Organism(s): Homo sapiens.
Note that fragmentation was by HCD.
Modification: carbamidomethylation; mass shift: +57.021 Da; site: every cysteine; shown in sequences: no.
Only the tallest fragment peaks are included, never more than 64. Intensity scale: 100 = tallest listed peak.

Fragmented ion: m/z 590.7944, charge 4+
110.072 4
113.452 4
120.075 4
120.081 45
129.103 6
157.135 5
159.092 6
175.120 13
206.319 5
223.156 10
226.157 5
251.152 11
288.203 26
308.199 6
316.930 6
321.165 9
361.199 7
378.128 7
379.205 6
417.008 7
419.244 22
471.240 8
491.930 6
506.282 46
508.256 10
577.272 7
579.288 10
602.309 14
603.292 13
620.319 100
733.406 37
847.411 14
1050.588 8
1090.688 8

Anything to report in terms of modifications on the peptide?
No reportable modification.

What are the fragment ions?
immonium H at 110.072; immonium F at 120.081; immonium W at 159.092; y_1 at 175.120; a_2 at 223.156; b_2 at 251.152; y_2 at 288.203; b_3-H2O at 361.199; int(DDF) at 378.128; b_3 at 379.205; y_3 at 419.244; y_4 at 506.282; b_4 at 508.256; b_5 at 579.288; y_5-H2O at 602.309; y_5-NH3 at 603.292; y_5 at 620.319; y_6 at 733.406; b_8-H2O at 847.411

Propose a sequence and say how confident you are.
HIQEAQSAWKDDFALNSMLR
Assignment confidence: confident, 99%

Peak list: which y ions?
y1, y2, y3, y4, y5 and y6.

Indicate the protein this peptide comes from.
Probable splicing factor YJU2B (YJU2B, P13994), residues 168 to 187.

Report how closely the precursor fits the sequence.
By calculation the m/z is 590.7918, which means an error of +4.5 ppm.

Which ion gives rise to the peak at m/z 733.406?
Ion: y_6. m/z: 733.406. Corresponds to the last 6 residues (LNSMLR), charge 1+.